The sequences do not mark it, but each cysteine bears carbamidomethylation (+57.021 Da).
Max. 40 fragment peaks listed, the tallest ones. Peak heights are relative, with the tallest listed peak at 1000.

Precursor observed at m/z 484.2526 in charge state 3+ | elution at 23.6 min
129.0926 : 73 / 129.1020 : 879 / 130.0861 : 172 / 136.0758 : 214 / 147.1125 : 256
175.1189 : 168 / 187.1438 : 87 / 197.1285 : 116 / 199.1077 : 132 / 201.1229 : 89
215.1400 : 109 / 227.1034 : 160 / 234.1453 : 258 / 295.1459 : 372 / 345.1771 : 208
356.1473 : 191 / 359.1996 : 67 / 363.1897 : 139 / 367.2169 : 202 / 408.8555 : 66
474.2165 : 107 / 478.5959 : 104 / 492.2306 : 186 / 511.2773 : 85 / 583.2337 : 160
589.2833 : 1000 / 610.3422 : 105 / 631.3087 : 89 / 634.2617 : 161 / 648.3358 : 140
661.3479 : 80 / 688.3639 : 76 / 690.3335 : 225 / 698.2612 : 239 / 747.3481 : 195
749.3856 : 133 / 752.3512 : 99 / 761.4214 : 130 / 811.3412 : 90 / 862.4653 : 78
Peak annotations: {"y_1 +K": 147.1125, "y_2 +S": 234.1453, "y_3 +E": 363.1897, "y_4 +E": 492.2306, "y_5 +P": 589.2833, "y_5^2+": 295.1459, "y_6 +T": 690.3335, "b_2^2+ +KK": 129.1020, "b_5 +FDE": 648.3358, "b_6 +L": 761.4214, "b_7 +T": 862.4653, "y_1-NH3": 130.0861, "y_3-H2O": 345.1771, "y_4-H2O": 474.2165, "b_5-NH3": 631.3087, "LT-CO internal": 187.1438, "LT-H2O internal": 197.1285, "TP internal": 199.1077, "LT internal": 215.1400, "PE internal": 227.1034, "PEE internal": 356.1473}
Top hit: KKFDELTPEESK
Chance of being right: 99%
Mods: none
Calculated mass: 1449.7351 Da
Matched intensity: 68%
Bond coverage: 8 of 11
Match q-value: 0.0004

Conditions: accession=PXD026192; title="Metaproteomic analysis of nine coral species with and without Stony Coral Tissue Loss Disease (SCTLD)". Conditions of this sample: organism: Meandrina meandrites; material: coral nubbin (tissue with skeleton). The digestion used trypsin. Instrument: Orbitrap Fusion Lumos.